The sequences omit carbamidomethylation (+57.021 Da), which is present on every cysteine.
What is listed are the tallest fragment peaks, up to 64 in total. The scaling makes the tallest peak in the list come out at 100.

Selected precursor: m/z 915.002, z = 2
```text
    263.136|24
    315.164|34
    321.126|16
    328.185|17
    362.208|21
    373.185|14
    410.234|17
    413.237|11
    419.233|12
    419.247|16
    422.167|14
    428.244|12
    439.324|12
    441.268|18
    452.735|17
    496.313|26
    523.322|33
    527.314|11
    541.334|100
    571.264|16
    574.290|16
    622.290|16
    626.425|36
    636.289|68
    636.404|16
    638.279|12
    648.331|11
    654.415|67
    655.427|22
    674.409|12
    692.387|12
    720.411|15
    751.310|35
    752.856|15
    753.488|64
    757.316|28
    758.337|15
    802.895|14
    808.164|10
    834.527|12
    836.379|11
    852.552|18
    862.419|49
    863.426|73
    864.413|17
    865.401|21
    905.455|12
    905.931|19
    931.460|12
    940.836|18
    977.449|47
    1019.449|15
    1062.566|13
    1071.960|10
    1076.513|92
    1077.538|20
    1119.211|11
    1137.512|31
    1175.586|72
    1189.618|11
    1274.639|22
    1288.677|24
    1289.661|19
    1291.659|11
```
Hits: {"SAGVLLLVVDPCSVPFR": "99%"}
Modified residues: only the fixed ones; Molecular formula: C83H137N21O23S; Bonds covered: 8 of 16; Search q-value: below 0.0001; Organism: Homo sapiens; Measured neutral mass: 1827.989 Da; Order not fixed by the main ion series: S1-V4, P11-V14, P15-R17
Fragment ions:
```text
    263.136|24 [?]
    315.164|34 [b4]
    321.126|16 [?]
    328.185|17 [?]
    362.208|21 [?]
    373.185|14 [?]
    410.234|17 [b5-H2O]
    413.237|11 [?]
    419.233|12 [?]
    419.247|16 [y3]
    422.167|14 [?]
    428.244|12 [b5]
    439.324|12 [internal-VLLL]
    441.268|18 [?]
    452.735|17 [?]
    496.313|26 [?]
    523.322|33 [b6-H2O]
    527.314|11 [?]
    541.334|100 [b6]
    571.264|16 [?]
    574.290|16 [?]
    622.290|16 [?]
    626.425|36 [a7]
    636.289|68 [?]
    636.404|16 [b7-H2O]
    638.279|12 [?]
    648.331|11 [?]
    654.415|67 [b7]
    655.427|22 [?]
    674.409|12 [?]
    692.387|12 [?]
    720.411|15 [?]
    751.310|35 [?]
    752.856|15 [?]
    753.488|64 [b8]
    757.316|28 [?]
    758.337|15 [?]
    802.895|14 [?]
    808.164|10 [?]
    834.527|12 [?]
    836.379|11 [?]
    852.552|18 [b9]
    862.419|49 [y7]
    863.426|73 [?]
    864.413|17 [?]
    865.401|21 [?]
    905.455|12 [?]
    905.931|19 [?]
    931.460|12 [?]
    940.836|18 [?]
    977.449|47 [y8]
    1019.449|15 [?]
    1062.566|13 [?]
    1071.960|10 [?]
    1076.513|92 [y9]
    1077.538|20 [?]
    1119.211|11 [?]
    1137.512|31 [?]
    1175.586|72 [y10]
    1189.618|11 [?]
    1274.639|22 [?]
    1288.677|24 [y11]
    1289.661|19 [?]
    1291.659|11 [?]
```

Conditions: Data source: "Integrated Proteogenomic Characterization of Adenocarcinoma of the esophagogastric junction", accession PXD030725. Sample from Homo sapiens. Conditions of this sample: material: esophagogastric junction tissue. Proteins were cut into peptides with trypsin. What were the spectra measured on? autoflex.